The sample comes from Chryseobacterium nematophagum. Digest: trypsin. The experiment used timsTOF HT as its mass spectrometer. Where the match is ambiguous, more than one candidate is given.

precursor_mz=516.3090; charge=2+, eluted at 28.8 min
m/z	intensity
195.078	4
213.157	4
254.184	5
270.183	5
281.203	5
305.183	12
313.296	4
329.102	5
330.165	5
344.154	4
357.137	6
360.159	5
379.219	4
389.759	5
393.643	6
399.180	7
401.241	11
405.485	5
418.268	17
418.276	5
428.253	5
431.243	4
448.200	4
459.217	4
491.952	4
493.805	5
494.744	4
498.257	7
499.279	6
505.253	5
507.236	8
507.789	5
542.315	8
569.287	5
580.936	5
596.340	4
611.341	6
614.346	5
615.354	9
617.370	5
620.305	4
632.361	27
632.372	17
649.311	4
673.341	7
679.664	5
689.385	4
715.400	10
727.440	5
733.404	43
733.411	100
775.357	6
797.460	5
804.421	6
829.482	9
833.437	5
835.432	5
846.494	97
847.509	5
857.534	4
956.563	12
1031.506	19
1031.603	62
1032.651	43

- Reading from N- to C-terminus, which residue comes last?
  Lysine [K].

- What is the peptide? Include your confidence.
  GKITDVLSAK (confidence 0.99)

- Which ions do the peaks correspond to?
  305.183 (y3), 330.165 (internal ITD), 401.241 (y4-NH3), 418.268 (y4), 498.257 (b5-NH3), 507.789 (precursor-NH3^2+), 596.340 (b6-H2O), 614.346 (b6), 632.361 (y6), 715.400 (y7-H2O), 727.440 (b7), 733.411 (y7), 846.494 (y8)